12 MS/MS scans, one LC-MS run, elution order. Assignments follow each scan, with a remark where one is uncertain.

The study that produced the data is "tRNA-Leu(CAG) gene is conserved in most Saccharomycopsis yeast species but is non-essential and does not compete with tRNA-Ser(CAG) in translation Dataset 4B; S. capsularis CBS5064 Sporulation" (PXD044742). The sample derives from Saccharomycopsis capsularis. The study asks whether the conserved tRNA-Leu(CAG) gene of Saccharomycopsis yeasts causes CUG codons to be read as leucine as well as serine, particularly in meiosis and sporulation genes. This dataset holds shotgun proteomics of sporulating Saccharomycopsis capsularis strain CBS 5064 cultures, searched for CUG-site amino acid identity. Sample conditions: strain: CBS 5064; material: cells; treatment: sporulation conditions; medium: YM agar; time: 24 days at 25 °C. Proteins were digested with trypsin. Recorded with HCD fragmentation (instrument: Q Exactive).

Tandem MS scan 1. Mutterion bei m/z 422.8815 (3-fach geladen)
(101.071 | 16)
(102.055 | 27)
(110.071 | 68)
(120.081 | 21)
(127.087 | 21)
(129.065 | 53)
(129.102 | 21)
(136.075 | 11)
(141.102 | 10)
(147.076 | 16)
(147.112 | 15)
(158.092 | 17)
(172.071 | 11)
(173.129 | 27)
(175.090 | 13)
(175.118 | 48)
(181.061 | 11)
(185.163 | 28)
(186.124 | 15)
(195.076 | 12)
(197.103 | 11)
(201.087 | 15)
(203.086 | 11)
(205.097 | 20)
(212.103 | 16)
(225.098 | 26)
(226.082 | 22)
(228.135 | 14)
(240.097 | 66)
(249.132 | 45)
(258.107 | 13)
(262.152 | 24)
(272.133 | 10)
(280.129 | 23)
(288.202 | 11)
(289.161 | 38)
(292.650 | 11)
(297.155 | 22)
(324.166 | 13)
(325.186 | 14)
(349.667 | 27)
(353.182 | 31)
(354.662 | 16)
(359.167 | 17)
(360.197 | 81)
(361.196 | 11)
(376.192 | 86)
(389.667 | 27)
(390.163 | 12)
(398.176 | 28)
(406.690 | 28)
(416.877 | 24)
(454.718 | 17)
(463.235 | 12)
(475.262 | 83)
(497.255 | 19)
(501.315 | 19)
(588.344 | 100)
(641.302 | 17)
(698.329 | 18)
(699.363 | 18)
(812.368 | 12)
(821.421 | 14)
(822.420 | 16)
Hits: {"QNVLNGGSHAGGR": 0.99}
Peak identities: y1 175.118, y3 289.161, y4 360.197, y5 497.255, y5(2+) 249.132, y6(2+) 292.650, y7 641.302, y8 698.329, y8(2+) 349.667, y9 812.368, y9(2+) 406.690, y10(2+) 463.235, y1-NH3 158.092, y3-NH3 272.133, y9-NH3(2+) 398.176, y10-NH3(2+) 454.718, b2-H2O 225.098, b2-NH3 226.082, b3-H2O 324.166, a1 101.071, precursor-H2O(3+) 416.877, imm. H 110.071

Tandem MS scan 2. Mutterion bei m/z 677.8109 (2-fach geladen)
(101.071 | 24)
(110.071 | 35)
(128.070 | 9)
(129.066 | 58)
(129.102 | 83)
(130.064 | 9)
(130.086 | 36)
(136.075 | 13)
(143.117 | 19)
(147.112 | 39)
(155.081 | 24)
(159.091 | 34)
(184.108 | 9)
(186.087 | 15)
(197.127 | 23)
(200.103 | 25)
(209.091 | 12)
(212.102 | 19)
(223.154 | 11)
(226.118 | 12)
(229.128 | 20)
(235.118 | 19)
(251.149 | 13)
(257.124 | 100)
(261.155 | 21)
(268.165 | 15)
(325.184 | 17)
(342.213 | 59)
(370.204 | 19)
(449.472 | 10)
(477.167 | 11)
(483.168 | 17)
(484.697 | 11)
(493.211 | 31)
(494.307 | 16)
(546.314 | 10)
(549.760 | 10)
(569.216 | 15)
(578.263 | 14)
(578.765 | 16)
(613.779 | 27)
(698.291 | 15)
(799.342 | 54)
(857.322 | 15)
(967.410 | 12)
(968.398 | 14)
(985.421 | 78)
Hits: no confident match

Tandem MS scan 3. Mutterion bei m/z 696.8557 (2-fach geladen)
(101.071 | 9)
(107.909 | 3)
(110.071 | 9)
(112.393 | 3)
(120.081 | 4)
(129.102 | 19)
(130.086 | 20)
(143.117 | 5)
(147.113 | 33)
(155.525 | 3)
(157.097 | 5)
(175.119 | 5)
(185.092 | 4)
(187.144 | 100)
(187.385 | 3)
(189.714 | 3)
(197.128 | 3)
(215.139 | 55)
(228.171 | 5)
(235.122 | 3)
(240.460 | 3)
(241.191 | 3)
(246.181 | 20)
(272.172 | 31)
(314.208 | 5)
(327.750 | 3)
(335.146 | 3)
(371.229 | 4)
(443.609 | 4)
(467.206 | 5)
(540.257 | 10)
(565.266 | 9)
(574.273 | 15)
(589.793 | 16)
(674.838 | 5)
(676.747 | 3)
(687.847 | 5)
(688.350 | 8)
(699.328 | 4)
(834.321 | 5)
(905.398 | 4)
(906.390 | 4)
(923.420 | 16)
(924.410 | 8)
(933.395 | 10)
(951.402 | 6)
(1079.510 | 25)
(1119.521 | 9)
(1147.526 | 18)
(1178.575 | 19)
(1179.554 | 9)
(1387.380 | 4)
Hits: {"TLVGVSHTNSEVK, carrying a sodium ion in place of a proton (+21.982 Da) at an undetermined site": 0.90}
Peak identities: y1 147.113, y2 246.181, y6 699.328, y8 923.420, y10 1079.510, y10(2+) 540.257, y11 1178.575, y11(2+) 589.793, b2 215.139, b3 314.208, b4 371.229, b11 1147.526, b11(2+) 574.273, y1-H2O 129.102, y1-NH3 130.086, y2-H2O 228.171, y4-NH3 467.206, y8-H2O 905.398, y8-NH3 906.390, b2-H2O 197.128, b11-H2O(2+) 565.266, a2 187.144, precursor-H2O(2+) 687.847, precursor-NH3(2+) 688.350, int. VG 157.097, imm. H 110.071

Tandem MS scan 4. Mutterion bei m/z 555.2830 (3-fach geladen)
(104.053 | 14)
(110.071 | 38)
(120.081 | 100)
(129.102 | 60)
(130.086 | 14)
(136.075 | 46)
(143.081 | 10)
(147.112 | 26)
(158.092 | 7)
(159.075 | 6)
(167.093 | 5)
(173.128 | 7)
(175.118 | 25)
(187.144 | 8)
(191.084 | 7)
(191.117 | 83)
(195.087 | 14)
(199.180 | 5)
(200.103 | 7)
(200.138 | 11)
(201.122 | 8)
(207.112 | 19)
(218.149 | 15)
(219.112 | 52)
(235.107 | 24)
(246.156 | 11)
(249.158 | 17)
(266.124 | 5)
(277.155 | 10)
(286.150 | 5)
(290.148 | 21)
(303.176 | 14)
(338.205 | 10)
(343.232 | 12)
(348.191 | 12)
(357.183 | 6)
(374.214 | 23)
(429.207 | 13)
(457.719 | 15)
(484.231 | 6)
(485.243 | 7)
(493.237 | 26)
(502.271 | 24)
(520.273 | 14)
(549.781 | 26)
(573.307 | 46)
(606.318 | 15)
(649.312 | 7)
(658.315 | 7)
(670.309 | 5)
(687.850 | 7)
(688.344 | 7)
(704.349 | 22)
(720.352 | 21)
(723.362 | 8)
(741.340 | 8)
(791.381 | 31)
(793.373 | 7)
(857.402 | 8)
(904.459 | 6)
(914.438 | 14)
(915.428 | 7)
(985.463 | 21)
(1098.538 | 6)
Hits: {"AKN[Deamidated]GAGSATLSMAQAGAR at M+1": 0.90}
Peak identities: y1 175.118, y2 246.156, y3 303.176, y4 374.214, y5 502.271, y6 573.307, y7 704.349, y8 791.381, y9 904.459, b2 200.138, b8 658.315, y1-NH3 158.092, y3-NH3 286.150, y4-NH3 357.183, y5-NH3 485.243, int. AGA 200.103, imm. M 104.053

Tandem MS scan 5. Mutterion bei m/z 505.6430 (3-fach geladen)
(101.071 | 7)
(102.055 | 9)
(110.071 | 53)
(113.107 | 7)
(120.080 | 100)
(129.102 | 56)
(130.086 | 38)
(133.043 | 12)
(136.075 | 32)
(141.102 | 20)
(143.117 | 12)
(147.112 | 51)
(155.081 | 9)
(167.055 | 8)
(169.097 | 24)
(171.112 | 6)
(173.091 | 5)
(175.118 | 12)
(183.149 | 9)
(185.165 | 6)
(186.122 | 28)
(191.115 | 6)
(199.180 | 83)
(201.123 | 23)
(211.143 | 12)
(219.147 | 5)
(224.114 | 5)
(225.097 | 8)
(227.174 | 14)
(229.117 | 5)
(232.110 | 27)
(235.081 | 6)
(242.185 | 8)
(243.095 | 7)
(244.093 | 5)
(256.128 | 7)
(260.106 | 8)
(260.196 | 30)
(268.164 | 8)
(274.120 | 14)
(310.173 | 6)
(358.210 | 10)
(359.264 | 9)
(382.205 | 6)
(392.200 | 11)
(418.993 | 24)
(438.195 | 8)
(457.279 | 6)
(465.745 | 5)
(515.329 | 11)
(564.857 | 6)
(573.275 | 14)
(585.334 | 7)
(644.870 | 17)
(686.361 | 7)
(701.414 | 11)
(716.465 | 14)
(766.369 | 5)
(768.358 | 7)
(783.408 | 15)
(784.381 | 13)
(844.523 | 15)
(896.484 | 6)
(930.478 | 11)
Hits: {"IIC[Carbamidomethyl]VK[Carbamidomethyl]GAPLFVLK": 0.75, "something unlisted": 0.25}
Peak identities: y1 147.112, y2 260.196, y3 359.264, y6 716.465, y8 844.523, y9(2+) 515.329, y10(2+) 564.857, y11(2+) 644.870, y12(2+) 701.414, b2 227.174, y1-H2O 129.102, y1-NH3 130.086, y2-H2O 242.185, a2 199.180, int. PLF 358.210, int. PLFV 457.279, imm. F 120.080, imm. C(cam) 133.043

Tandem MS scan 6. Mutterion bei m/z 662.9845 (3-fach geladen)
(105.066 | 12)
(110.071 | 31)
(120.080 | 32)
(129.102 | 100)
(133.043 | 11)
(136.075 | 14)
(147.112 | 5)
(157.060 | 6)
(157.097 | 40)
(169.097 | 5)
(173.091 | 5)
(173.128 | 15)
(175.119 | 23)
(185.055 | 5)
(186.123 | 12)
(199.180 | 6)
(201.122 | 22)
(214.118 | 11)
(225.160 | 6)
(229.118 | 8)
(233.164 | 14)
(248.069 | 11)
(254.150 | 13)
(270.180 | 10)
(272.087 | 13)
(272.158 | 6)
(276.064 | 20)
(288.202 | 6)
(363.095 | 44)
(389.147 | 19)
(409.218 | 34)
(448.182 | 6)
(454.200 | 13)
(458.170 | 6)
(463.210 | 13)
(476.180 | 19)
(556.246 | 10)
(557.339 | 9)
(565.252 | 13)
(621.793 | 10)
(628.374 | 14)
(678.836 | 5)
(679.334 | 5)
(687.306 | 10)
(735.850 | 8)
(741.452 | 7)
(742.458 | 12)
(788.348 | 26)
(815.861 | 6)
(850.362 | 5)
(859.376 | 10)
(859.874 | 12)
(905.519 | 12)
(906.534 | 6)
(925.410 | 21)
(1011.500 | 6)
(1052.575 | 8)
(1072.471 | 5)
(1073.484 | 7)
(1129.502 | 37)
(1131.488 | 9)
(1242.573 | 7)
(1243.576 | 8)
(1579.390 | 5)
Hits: {"GVLSC[Carbamidomethyl]DLIGFHTYDYAR": 0.99}
Peak identities: y1 175.119, y3 409.218, y5 687.306, y6 788.348, y7 925.410, y7(2+) 463.210, y8 1072.471, y9 1129.502, y9(2+) 565.252, y10 1242.573, y10(2+) 621.793, y12(2+) 735.850, y13(2+) 815.861, y14(2+) 859.376, b2 157.097, b3 270.180, y7-H2O(2+) 454.200, y9-H2O(2+) 556.246, y14-H2O(2+) 850.362, a2 129.102, int. LS-CO 173.128, int. LS 201.122, int. DL 229.118, int. SC[Carbamidomethyl] 248.069, int. C[Carbamidomethyl]D 276.064, int. SC[Carbamidomethyl]D 363.095, int. C[Carbamidomethyl]DL 389.147, int. LSC[Carbamidomethyl]D 476.180, imm. H 110.071, imm. F 120.080, imm. C(cam) 133.043, imm. Y 136.075, y14(2+) isotope 859.874, y8 isotope 1073.484, y10 isotope 1243.576

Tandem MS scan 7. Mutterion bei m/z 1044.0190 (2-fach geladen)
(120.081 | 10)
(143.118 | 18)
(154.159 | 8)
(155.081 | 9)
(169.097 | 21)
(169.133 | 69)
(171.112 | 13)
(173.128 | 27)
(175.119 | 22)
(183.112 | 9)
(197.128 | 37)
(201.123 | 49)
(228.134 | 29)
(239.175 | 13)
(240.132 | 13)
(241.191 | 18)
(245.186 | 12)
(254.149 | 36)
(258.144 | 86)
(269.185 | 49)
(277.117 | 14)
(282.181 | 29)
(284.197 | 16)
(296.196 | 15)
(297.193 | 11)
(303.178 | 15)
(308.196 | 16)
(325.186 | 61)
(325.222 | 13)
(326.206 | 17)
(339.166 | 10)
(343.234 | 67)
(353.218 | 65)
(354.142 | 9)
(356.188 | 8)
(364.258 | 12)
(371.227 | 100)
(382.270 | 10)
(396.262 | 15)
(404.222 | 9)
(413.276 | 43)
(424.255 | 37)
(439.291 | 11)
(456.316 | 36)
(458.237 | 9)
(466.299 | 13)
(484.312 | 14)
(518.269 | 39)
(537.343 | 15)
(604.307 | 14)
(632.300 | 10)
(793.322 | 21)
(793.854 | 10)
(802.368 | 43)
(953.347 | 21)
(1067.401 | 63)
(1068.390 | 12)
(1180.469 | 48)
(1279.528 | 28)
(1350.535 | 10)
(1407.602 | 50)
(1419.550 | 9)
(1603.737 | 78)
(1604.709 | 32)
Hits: no reliable match

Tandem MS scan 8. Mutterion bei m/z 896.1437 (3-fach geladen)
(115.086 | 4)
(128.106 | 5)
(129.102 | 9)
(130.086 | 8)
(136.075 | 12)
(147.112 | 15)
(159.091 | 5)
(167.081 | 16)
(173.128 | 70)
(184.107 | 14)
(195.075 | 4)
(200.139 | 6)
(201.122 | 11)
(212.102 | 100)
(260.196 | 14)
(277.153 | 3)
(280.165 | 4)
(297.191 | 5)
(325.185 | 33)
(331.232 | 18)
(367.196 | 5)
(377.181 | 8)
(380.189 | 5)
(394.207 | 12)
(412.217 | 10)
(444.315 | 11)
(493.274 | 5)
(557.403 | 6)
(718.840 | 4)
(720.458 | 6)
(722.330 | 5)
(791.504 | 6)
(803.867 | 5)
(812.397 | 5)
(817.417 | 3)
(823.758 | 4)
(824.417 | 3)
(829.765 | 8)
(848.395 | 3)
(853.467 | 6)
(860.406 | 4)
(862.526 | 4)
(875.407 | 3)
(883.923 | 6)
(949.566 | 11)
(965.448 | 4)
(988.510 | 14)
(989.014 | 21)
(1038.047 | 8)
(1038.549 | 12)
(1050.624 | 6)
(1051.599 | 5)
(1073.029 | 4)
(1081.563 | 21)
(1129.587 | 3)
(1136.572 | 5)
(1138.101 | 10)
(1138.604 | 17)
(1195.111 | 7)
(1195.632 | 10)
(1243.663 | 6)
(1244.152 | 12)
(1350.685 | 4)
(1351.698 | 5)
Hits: no confident match

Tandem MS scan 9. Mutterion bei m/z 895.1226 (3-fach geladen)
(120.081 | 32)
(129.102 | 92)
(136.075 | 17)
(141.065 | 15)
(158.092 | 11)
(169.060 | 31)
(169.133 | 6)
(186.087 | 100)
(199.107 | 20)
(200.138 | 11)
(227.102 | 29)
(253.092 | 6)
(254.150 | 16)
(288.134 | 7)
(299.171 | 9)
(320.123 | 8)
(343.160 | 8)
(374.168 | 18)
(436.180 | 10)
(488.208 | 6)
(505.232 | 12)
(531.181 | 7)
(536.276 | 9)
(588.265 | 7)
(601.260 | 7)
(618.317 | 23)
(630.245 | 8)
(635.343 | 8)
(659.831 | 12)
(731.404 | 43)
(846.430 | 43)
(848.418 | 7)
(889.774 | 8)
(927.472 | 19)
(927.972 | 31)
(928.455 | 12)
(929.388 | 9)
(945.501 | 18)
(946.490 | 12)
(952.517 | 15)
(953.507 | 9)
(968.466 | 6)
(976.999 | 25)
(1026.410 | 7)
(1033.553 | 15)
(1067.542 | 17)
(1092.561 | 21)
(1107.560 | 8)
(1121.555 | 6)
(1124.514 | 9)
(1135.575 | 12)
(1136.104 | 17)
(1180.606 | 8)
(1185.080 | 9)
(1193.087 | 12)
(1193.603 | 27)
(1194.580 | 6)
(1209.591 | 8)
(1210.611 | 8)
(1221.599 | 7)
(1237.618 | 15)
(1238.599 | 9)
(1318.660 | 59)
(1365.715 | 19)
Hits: {"ANIDGFLVGGASLKPEFVDIINSRE + a sodium ion in place of a proton (+21.982 Da) (site open)": 0.90}
Peak identities: y4 505.232, y5 618.317, y6 731.404, y7 846.430, y8 945.501, y9 1092.561, y10 1221.599, y11 1318.660, y11(2+) 659.831, y22(2+) 1193.087, b2 186.087, b3 299.171, b4 436.180, b12 1124.514, b13 1237.618, b14 1365.715, b19(2+) 976.999, y3-NH3 374.168, y4-NH3 488.208, y8-H2O 927.472, y8-NH3 928.455, b2-NH3 169.060, b19-NH3(2+) 968.466, a2 158.092, int. PE-CO 199.107, int. PE 227.102, int. PEFVD 588.265, imm. F 120.081

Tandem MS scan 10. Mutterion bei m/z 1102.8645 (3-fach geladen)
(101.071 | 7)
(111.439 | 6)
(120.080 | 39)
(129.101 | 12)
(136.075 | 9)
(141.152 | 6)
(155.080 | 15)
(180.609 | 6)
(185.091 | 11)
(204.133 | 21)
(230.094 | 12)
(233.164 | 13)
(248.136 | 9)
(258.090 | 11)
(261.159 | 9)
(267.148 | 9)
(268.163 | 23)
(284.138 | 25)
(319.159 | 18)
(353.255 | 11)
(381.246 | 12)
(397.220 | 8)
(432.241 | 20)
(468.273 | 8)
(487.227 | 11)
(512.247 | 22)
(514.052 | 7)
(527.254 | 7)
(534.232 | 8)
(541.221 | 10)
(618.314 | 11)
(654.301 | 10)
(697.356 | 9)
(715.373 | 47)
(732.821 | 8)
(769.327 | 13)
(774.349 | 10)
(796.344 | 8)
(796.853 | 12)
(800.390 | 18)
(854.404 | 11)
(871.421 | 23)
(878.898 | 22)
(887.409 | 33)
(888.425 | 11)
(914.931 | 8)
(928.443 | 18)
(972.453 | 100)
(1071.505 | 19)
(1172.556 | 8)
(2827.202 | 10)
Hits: {"PGLLSM[Oxidation]ANAGPNTNGSQFFITTVPC[Carbamidomethyl]PWLDGK": 0.90}
Peak identities: y2 204.133, y3 319.159, y4 432.241, y5 618.314, y6 715.373, y8 972.453, y9 1071.505, y10 1172.556, b2 155.080, b3 268.163, b4 381.246, b5 468.273, b8 800.390, b9 871.421, b10 928.443, y1-H2O 129.101, y6-H2O 697.356, y9-H2O(2+) 527.254, b9-NH3 854.404, int. PC[Carbamidomethyl]-CO 230.094, int. FI-CO 233.164, int. PC[Carbamidomethyl] 258.090, int. FI 261.159, int. PW 284.138, int. PWL 397.220, int. PWLD 512.247, int. PC[Carbamidomethyl]PW 541.221, int. PC[Carbamidomethyl]PWL 654.301, int. PC[Carbamidomethyl]PWLD 769.327, imm. Q 101.071, imm. F 120.080

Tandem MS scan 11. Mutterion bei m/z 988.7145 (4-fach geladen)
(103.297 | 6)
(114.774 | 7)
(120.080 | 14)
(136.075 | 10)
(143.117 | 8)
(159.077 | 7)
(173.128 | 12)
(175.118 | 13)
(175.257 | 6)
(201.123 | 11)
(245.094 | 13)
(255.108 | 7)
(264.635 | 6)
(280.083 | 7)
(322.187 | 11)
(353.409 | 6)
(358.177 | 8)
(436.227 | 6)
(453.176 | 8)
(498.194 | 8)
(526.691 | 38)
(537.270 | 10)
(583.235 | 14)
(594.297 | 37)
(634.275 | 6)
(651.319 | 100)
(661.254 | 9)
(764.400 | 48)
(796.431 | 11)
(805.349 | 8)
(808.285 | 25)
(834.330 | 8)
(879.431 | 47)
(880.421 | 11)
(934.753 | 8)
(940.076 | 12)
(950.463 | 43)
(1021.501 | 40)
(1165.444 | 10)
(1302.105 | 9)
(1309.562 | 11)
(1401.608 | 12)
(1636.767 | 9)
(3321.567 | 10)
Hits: {"SESHDYMPMIPSFITHIPDGSETGLSLAGDLGGTNFR at M+2": 0.55, "something unlisted": 0.45}
Peak identities: y1 175.118, y2 322.187, y3 436.227, y4 537.270, y5 594.297, y6 651.319, y7 764.400, y8 879.431, int. TG 159.077, int. LS-CO 173.128, int. LS 201.123, imm. F 120.080, imm. Y 136.075

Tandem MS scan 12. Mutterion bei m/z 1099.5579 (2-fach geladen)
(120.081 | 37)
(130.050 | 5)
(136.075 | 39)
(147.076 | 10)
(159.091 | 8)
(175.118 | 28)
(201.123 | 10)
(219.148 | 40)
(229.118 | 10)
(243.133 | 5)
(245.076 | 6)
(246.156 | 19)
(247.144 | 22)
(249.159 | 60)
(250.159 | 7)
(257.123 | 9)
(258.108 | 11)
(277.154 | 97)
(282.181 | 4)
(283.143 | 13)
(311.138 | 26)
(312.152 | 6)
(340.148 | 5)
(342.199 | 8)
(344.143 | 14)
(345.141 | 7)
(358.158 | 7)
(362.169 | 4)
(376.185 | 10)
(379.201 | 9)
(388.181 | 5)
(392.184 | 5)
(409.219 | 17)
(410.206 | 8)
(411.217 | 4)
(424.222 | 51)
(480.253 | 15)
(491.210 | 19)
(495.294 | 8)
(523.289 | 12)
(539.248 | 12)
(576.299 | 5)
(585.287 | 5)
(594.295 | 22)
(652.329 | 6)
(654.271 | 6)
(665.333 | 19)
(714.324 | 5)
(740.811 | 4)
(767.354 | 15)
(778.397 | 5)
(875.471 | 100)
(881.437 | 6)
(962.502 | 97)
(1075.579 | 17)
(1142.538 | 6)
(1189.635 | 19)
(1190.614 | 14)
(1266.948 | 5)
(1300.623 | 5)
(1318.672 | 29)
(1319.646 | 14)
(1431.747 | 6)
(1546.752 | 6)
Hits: {"IYFVQ[Deamidated]DIENLSPLANAYAR": 0.90}
Peak identities: y1 175.118, y2 246.156, y3 409.219, y4 480.253, y5 594.295, y6 665.333, y8 875.471, y9 962.502, y10 1075.579, y11 1189.635, y12 1318.672, y13 1431.747, b2 277.154, b3 424.222, b4 523.289, b5 652.329, b6 767.354, a2 249.159, a4 495.294, int. LS 201.123, int. FV-CO 219.148, int. VQ[Deamidated] 229.118, int. IE 243.133, int. Q[Deamidated]D 245.076, int. FV 247.144, int. ANA 257.123, int. PLA 282.181, int. YF-CO 283.143, int. YF 311.138, int. VQ[Deamidated]D 344.143, int. Q[Deamidated]DI 358.158, int. FVQ[Deamidated] 376.185, int. YFV 410.206, int. FVQ[Deamidated]D 491.210, int. YFVQ[Deamidated] 539.248, imm. F 120.081, imm. Y 136.075